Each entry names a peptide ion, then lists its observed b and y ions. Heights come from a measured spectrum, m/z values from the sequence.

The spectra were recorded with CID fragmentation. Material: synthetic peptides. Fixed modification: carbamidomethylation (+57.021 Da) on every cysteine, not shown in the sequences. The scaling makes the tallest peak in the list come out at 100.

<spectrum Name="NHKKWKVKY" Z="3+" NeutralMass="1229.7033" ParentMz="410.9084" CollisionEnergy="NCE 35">
<mz>182.081 252.109 254.653 310.176 347.693 362.213 380.204 426.261 461.275 490.308 508.299 525.322 537.340 558.837 723.419</mz>
<intensity>28 22 6 3 6 19 16 16 9 56 12 100 16 16 9</intensity>
<ann>"y1" "b2" "b4++" "y2" "b5++" "y5++" "b3" "y6++" "b7++" "y7++" "b4" "b8++" "y4" "y8++" "y5"</ann>
</spectrum>

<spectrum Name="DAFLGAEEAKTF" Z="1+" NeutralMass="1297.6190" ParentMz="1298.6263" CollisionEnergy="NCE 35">
<mz>395.229 447.224 466.266 504.245 575.282 595.309 704.325 724.351 795.388 833.368 852.410 904.405 965.494 1032.500 1112.562 1133.547 1183.599</mz>
<intensity>1 2 3 2 6 4 9 3 2 22 8 40 7 10 9 100 27</intensity>
<ann>"y3" "b4" "y4" "b5" "b6" "y5" "b7" "y6" "y7" "b8" "y8" "b9" "y9" "b10" "y10" "b11" "y11"</ann>
</spectrum>

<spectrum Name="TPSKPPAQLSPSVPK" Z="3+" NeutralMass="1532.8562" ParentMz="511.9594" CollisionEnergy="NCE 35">
<mz>199.108 244.166 264.163 404.222 430.266 460.764 504.280 527.319 560.822 596.322 614.351 624.869 645.856 668.385 679.377 716.912 727.435 807.436 855.493 1120.636</mz>
<intensity>11 11 4 9 4 11 7 18 27 2 23 12 5 100 4 30 18 4 2 4</intensity>
<ann>"b2" "y2" "y5++" "b8++" "y4" "b9++" "b10++" "y5" "y11++" "b12++" "y6" "y12++" "b13++" "y13++" "b7" "y14++" "y7" "b8" "y8" "y11"</ann>
</spectrum>

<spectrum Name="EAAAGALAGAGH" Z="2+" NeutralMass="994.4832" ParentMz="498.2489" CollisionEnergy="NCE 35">
<mz>156.077 201.087 213.098 272.124 284.135 341.157 343.161 362.690 398.209 400.183 412.194 433.728 471.220 525.278 584.304 596.315 653.337 655.341 712.362 724.374 783.400 795.411 840.421</mz>
<intensity>7 6 9 9 11 100 14 8 15 4 86 2 14 81 19 24 87 27 5 25 4 18 2</intensity>
<ann>"y1" "b2" "y2" "b3" "y3" "y4" "b4" "y9++" "y10++" "b5" "y5" "y11++" "b6" "y6" "b7" "y7" "y8" "b8" "b9" "y9" "b10" "y10" "b11"</ann>
</spectrum>

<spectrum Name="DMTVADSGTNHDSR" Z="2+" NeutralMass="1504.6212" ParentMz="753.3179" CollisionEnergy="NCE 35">
<mz>247.075 262.151 348.122 377.178 437.194 447.191 494.708 514.237 518.228 530.226 579.760 628.280 630.284 633.255 695.804 720.287 729.327 786.349 873.381 878.356 988.408 992.399 1059.445 1129.458 1158.513 1244.485 1259.561 1331.517</mz>
<intensity>5 37 16 9 5 5 2 14 6 15 19 15 36 13 37 10 14 30 96 3 66 2 100 13 16 73 6 3</intensity>
<ann>"b2" "y2" "b3" "y3" "y8++" "b4" "y9++" "y4" "b5" "y10++" "y11++" "y5" "y12++" "b6" "y13++" "b7" "y6" "y7" "y8" "b9" "y9" "b10" "y10" "b11" "y11" "b12" "y12" "b13"</ann>
</spectrum>

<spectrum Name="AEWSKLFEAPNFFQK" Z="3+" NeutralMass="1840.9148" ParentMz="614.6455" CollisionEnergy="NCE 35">
<mz>201.087 275.171 358.192 387.166 390.706 422.240 426.224 431.727 474.198 490.745 496.248 531.766 564.280 569.308 580.293 602.293 637.314 683.351 684.869 710.848 715.377 728.385 780.404 784.383 821.425 848.412 851.441 862.446 980.484 991.488 1062.526</mz>
<intensity>7 1 2 2 32 3 14 3 2 2 10 19 2 4 1 8 1 3 3 2 2 9 32 1 100 9 7 5 3 8 10</intensity>
<ann>"b2" "y2" "b6++" "b3" "y6++" "y3" "y7++" "b7++" "b4" "y8++" "b8++" "b9++" "y9++" "y4" "b10++" "b5" "b11++" "y5" "y11++" "b12++" "b6" "y12++" "y6" "b13++" "y13++" "b14++" "y7" "b7" "y8" "b8" "b9"</ann>
</spectrum>

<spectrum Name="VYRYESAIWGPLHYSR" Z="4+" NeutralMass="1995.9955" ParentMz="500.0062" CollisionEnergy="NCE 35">
<mz>262.151 263.139 281.640 339.175 356.177 376.870 386.709 399.693 400.549 415.219 419.240 425.214 429.560 435.211 472.574 491.753 508.259 562.273 564.801 579.291 584.793 600.320 608.302 613.304 633.316 643.836 675.357 711.346 772.410 798.378 829.432 869.415 982.499</mz>
<intensity>3 2 5 20 6 29 21 6 3 49 2 10 4 13 5 29 100 9 47 28 16 10 1 7 20 19 14 5 4 5 3 25 9</intensity>
<ann>"y2" "b2" "y4++" "y8+++" "b5++" "y9+++" "y6++" "b6++" "y10+++" "y7++" "b3" "y3" "y11+++" "b7++" "y12+++" "b8++" "y8++" "y4" "y9++" "b14+++" "b9++" "y10++" "b15+++" "b10++" "y15+++" "y11++" "y5" "b5" "y6" "b6" "y7" "b7" "b8"</ann>
</spectrum>

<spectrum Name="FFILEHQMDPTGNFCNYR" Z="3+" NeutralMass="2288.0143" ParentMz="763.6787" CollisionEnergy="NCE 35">
<mz>295.144 408.228 516.222 564.748 581.273 612.256 622.262 650.355 680.324 687.782 708.834 751.811 839.390 873.367 884.862 919.405 930.389 941.404 997.946 1031.436 1046.513 1128.489 1161.540</mz>
<intensity>8 8 31 100 31 31 15 15 15 8 15 31 31 15 8 8 23 23 46 8 23 15 69</intensity>
<ann>"b2" "b3" "y8++" "y9++" "b9++" "y4" "y10++" "b5" "b11++" "y11++" "b12++" "y12++" "b14++" "y6" "y14++" "b15++" "y7" "y15++" "y16++" "y8" "b8" "y9" "b9"</ann>
</spectrum>

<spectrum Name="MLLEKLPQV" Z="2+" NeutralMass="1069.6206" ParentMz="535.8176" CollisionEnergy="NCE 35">
<mz>245.132 246.145 343.198 358.216 413.755 456.282 470.297 477.278 487.258 584.377 615.353 713.419 728.438 825.490 826.503 939.587 953.549</mz>
<intensity>38 5 38 18 21 9 6 71 13 17 7 36 43 6 100 5 6</intensity>
<ann>"b2" "y2" "y3" "b3" "y7++" "y4" "y8++" "b8++" "b4" "y5" "b5" "y6" "b6" "b7" "y7" "y8" "b8"</ann>
</spectrum>

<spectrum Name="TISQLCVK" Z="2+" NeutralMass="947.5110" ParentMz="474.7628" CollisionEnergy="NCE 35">
<mz>147.113 215.139 302.171 367.697 406.212 430.230 519.296 543.314 647.354 734.387 802.413</mz>
<intensity>1 24 2 3 4 2 4 2 3 100 4</intensity>
<ann>"y1" "b2" "b3" "y6++" "y3" "b4" "y4" "b5" "y5" "y6" "b7"</ann>
</spectrum>